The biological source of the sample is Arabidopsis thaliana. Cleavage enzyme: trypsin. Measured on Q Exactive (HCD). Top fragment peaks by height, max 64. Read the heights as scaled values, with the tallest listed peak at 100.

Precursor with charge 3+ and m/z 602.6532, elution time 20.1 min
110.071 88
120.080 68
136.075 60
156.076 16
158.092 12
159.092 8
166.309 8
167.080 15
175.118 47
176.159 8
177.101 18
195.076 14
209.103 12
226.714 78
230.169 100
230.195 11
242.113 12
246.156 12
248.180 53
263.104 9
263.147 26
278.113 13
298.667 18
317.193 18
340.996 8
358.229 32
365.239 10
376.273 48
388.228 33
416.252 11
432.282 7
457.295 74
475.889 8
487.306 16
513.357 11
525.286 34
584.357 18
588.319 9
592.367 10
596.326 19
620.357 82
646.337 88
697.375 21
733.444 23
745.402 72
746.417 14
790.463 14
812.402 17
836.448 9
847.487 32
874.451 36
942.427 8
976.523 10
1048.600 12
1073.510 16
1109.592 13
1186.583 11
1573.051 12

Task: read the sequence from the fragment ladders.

Precursor m/z 602.6532, charge 3+, neutral mass 1804.938 Da.

y ions read from the C-terminal end; the starting point is water plus a proton (19.018):
y1 175.118: +156.100 = R
y2 246.156: +71.038 = A
y3 317.193: +71.037 = A
y4 388.228: +71.035 = A
y5 525.286: +137.058 = H
y6 596.326: +71.040 = A
y7 697.375: +101.049 = T
y8 812.402: +115.027 = D
y? 1073.510: +261.108 = tentatively F + N, order unknown
y? 1186.583: +113.073 = L/I
Mass difference, last y ion to MH+: 619.36 = residues left unassigned

b series | from N-terminus | start H+ (1.007):
b1 358.229: +357.222 = Q with the terminal +229.16
b2 457.295: +99.066 = V
b3 620.357: +163.062 = Y
b4 733.444: +113.087 = L/I
b5 790.463: +57.019 = G
b6 847.487: +57.024 = G
b8 1109.592: +262.105 = tentatively D + F, order unknown

Across the two ladders, b 847.487 to the complement of y 812.402: 147.06 = F

The spectrum matches (tmt)-QVYLGGFDTAHAAAR, whose calculated mass is 1804.942 Da. These steps cannot tell L from I.

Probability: 99%
Peak identities: 110.071 -> immonium H | 120.080 -> immonium F | 136.075 -> immonium Y | 158.092 -> y1-NH3+ | 175.118 -> y1+ | 209.103 -> int(AH) | 230.169 -> cleaved tag | 246.156 -> y2+ | 263.104 -> int(FD) | 263.147 -> y5++ | 298.667 -> y6++ | 317.193 -> y3+ | 358.229 -> b1+ | 388.228 -> y4+ | 457.295 -> b2+ | 525.286 -> y5+ | 592.367 -> a3+ | 596.326 -> y6+ | 620.357 -> b3+ | 697.375 -> y7+ | 733.444 -> b4+ | 790.463 -> b5+ | 812.402 -> y8+ | 847.487 -> b6+ | 942.427 -> y9-NH3+ | 1073.510 -> y11+ | 1109.592 -> b8+ | 1186.583 -> y12+